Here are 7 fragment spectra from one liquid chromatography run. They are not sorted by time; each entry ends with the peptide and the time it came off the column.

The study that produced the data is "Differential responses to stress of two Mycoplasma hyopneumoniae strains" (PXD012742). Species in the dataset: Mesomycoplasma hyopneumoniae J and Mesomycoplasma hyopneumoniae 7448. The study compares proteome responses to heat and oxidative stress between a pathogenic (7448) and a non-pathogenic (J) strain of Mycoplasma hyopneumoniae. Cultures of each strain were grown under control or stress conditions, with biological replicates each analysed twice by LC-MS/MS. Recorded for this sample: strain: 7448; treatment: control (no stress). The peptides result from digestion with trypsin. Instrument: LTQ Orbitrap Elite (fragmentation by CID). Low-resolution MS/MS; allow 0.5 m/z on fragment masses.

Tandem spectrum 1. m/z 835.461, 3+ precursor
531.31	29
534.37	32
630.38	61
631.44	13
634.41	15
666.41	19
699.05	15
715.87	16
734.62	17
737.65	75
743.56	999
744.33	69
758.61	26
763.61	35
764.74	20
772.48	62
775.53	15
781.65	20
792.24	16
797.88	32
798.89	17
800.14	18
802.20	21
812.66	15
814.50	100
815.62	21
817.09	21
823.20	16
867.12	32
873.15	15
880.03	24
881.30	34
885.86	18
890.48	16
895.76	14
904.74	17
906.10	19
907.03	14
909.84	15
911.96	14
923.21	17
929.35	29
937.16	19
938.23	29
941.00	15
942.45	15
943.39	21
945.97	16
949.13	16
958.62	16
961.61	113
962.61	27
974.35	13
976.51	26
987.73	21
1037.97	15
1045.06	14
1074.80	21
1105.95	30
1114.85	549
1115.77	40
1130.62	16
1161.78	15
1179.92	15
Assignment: IYPGKNVGIGNDDSLFALVDGIVK, firm
Annotated peaks: y7 = 743.56, y22++ = 1114.85, y9 = 961.61, y8 = 814.50, b7 = 772.48, y6 = 630.38, y17++ = 867.12, b18++ = 938.23, y5 = 531.31, y9 13C = 962.61, b19++ = 987.73, y10 = 1074.80, y8 13C = 815.62, y6 13C = 631.44
Recorded at 54.5 min

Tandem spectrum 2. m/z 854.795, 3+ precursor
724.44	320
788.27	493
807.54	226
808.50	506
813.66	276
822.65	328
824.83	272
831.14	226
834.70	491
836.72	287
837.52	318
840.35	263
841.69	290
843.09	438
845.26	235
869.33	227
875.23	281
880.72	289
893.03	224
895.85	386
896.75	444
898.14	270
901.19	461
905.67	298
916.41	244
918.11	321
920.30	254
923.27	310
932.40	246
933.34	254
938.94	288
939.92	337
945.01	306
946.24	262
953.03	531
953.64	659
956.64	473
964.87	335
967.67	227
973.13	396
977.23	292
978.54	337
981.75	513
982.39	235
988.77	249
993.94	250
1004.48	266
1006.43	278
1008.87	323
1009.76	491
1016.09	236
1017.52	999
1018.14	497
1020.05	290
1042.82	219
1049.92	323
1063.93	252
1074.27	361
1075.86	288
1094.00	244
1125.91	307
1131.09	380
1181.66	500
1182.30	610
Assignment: TVTNLENPSEEVLKSIYLLNTGK, firm
Annotated peaks: y18++ = 1017.52, y17++ = 953.03, y7 = 808.50, y21++ = 1181.66, b9 = 956.64, y20++ = 1131.09, y19++ = 1074.27, y9 = 1008.87, b18++ = 1016.09
Recorded at 50.3 min

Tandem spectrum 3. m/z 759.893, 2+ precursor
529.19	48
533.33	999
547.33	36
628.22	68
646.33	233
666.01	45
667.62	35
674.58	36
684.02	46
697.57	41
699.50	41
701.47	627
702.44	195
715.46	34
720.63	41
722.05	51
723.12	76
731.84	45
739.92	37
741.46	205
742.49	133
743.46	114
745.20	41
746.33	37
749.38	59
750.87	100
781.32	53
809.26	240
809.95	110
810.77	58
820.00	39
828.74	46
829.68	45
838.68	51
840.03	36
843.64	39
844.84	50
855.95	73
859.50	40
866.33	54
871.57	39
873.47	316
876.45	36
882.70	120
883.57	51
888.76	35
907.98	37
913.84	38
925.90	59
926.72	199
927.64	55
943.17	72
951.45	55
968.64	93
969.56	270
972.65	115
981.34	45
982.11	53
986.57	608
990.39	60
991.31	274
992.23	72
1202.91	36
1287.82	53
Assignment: GMQTEVLNIPGFGR, firm
Annotated peaks: y5 = 533.33, b9 = 986.57, y8 or b8 = 873.47, b9-NH3 = 969.56, b6 or y6 = 646.33, b7-H2O = 741.46, y9 = 972.65, parent-H2O++ = 750.87, b9-H2O = 968.64, b12 = 1287.82, b5-H2O = 529.19, b5 = 547.33
Recorded at 39.6 min

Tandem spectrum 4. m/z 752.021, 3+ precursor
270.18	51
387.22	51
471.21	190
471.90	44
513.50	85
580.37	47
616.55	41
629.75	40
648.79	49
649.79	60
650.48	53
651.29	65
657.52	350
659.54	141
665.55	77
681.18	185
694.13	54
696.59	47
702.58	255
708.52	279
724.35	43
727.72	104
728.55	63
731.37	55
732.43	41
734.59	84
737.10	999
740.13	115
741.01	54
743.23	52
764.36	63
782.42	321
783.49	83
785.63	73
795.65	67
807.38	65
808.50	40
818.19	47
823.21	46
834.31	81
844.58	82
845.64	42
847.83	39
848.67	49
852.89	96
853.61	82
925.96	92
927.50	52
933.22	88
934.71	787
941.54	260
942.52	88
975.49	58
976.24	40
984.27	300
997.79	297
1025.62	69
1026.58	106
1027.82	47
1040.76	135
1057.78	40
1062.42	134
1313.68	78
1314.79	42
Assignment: SSLVYDYQKNDPYTFQASK, good
Annotated peaks: y15++ = 934.71, b11++ = 657.52, y16++ = 984.27, y8 = 941.54, y8++ = 471.21, y6 = 681.18, y17++ = 1040.76, y14++ = 852.89, y8 13C = 942.52, y7 or y14-NH3++ = 844.58, b11 = 1313.68, y13++ = 795.65, y11++ = 649.79, b4 = 387.22, b3-H2O = 270.18, y5 = 580.37, b11 13C = 1314.79
Recorded at 27.1 min

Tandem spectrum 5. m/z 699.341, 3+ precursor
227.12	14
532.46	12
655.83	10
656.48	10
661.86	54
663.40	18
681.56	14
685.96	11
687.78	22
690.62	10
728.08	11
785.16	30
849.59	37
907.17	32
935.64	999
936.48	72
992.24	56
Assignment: IIGDENEFDQNNRLQYK, firm
Annotated peaks: y7 or y15++ = 935.64, y16++ = 992.24, y16+++ = 661.86, y13++ = 849.59, y14++ = 907.17, y12++ = 785.16
Recorded at 21.2 min

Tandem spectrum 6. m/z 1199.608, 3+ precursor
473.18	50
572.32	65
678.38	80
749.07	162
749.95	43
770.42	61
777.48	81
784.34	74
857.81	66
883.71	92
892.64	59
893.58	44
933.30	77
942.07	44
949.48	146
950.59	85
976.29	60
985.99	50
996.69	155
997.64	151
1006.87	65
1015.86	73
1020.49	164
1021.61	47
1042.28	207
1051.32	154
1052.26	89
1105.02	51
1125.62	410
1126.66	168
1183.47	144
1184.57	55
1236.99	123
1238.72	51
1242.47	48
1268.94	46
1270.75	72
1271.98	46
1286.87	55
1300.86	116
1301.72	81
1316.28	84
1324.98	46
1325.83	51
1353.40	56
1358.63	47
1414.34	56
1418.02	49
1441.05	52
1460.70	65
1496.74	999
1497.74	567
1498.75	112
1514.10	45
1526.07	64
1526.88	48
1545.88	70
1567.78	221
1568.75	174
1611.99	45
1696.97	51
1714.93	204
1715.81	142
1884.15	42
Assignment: ARDAVGTVLLEPIM(+15.99)DVSVFAPSEYAGDVMGDLSR, firm
Annotated peaks: y14 = 1496.74, y14 13C = 1497.74, b11 = 1125.62, y15 = 1567.78, b20-H2O++ = 1042.28, y16 = 1714.93, y15 13C = 1568.75, b11 13C = 1126.66, y10 = 1020.49, y14++ = 749.07, b10 = 996.69, b20++ = 1051.32, y9 = 949.48, y11 = 1183.47, y16 13C = 1715.81, y23++ = 1236.99, b17-H2O++ or b9 = 883.71, y9 13C = 950.59, y7 = 777.48, y6 = 678.38, y15++ = 784.34, b19++ = 1015.86, b29++ = 1526.07, b8 = 770.42, b26++ = 1353.40, y26++ = 1414.34, y11 13C = 1184.57, b16 = 1696.97, y10 13C = 1021.61, b25++ = 1324.98, b31++ = 1611.99
Recorded at 61.9 min

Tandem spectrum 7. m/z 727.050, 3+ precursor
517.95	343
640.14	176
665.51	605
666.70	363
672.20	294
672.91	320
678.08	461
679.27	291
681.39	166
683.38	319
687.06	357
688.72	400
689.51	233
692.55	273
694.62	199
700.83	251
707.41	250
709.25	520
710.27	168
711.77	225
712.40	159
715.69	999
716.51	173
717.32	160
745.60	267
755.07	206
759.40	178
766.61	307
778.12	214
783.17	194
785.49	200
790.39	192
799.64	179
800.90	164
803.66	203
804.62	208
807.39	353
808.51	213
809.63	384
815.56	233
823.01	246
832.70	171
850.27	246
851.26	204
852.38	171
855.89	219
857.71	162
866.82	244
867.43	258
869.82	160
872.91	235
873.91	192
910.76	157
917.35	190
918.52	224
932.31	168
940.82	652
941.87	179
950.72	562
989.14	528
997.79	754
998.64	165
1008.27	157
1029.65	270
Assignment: NANFDKNLLDNIKKAAENF, firm
Annotated peaks: y17++ = 997.79, y16++ = 940.82, y17+++ = 665.51, b17++ = 950.72, y12++ = 688.72, y14++ = 809.63, b12++ = 687.06, y7 = 807.39, y9++ = 517.95, y13++ = 745.60, y7 13C = 808.51, b8 = 917.35
Recorded at 46.7 min